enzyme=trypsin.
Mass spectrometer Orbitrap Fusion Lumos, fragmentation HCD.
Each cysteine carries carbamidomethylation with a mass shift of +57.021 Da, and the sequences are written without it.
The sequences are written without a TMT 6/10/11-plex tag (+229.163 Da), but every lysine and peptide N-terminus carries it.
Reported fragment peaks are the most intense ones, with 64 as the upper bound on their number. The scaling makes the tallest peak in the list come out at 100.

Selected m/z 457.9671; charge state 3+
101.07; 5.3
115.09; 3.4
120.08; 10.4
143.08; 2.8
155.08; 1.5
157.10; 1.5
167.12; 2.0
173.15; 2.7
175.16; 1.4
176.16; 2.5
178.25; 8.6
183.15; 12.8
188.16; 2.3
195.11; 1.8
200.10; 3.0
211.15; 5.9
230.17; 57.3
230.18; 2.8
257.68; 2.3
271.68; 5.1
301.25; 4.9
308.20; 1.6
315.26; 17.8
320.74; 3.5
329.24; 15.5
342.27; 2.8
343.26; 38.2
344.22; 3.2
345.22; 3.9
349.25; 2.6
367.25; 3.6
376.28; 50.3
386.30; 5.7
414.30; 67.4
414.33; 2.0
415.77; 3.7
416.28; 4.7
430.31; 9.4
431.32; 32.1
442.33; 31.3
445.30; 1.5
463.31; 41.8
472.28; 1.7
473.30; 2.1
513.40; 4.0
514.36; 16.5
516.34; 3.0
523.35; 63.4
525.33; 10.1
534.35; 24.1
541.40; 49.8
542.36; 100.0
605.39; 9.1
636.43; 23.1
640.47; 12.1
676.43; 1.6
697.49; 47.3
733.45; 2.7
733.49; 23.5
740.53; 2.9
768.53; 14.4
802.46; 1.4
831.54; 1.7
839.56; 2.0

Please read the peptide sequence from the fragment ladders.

The precursor at m/z 457.9671, charge 3+, has a neutral mass of 1370.879 Da.

In the y series, reading runs from the C-terminus and begins at water plus a proton (19.018):
y1 376.28: +357.26 = K(+229.16)
y2 523.35: +147.07 = F
y3 636.43: +113.08 = L/I
y4 733.49: +97.06 = P
Remaining mass between the last y ion and MH+: 638.40 = an unresolved gap

b series, read from the N-terminus, beginning at a proton (1.007):
b1 343.26: +342.25 = L/I with the terminal +229.16
b2 414.30: +71.04 = A
b3 542.36: +128.06 = Q

Given the precursor mass, the b ion at 542.36 and the y ion at 733.49 break bonds that are 97.04 apart: P

Peptide matched to the spectrum: IAQPPLFK, computed mass 1370.869 Da. The ladders do not distinguish L from I.

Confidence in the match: 0.99
Assignments: 101.07 Q immonium, 120.08 F immonium, 167.12 internal PP-CO, 183.15 internal PL-CO, 195.11 internal PP, 200.10 internal AQ, 211.15 internal PL, 230.17 cleaved tag, 308.20 internal PPL, 315.26 a1, 343.26 b1, 367.25 y4 2+, 376.28 y1, 386.30 a2, 414.30 b2, 415.77 y5 2+, 514.36 a3, 523.35 y2, 525.33 b3-NH3, 542.36 b3, 636.43 y3, 733.49 y4, 831.54 b6-H2O